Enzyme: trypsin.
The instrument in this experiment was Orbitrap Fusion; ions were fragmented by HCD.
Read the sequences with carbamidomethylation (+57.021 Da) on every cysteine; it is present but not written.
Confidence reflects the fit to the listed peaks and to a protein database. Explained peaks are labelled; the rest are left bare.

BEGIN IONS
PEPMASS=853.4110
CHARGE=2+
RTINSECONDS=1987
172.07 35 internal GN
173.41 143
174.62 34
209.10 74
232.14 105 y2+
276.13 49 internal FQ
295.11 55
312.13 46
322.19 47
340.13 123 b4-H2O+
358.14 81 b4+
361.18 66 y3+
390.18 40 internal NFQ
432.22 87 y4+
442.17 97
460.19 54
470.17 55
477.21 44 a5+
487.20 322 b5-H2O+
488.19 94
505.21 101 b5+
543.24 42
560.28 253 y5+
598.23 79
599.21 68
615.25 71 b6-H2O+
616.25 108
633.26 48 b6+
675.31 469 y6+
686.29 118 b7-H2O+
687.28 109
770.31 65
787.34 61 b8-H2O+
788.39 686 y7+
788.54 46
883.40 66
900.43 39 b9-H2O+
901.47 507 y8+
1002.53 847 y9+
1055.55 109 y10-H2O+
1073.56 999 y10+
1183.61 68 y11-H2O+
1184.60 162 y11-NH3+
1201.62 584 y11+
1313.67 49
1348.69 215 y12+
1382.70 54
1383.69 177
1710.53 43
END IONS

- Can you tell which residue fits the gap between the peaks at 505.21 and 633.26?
  The residue matching the gap of 128.05 is glutamine (Q), residue mass 128.06.

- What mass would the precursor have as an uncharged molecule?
  The neutral mass is 1704.807 Da, from (m/z − 1.00728) × 2.

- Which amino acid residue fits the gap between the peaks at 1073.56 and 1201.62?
  The separation is 128.06, consistent with glutamine (Q) at residue mass 128.06.

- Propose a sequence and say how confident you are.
  EGGNFQATIIDQAEGR (99%)

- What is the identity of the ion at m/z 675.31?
  You are looking at y6+ at m/z 675.31, which corresponds to the last 6 residues (DQAEGR), charge 1+.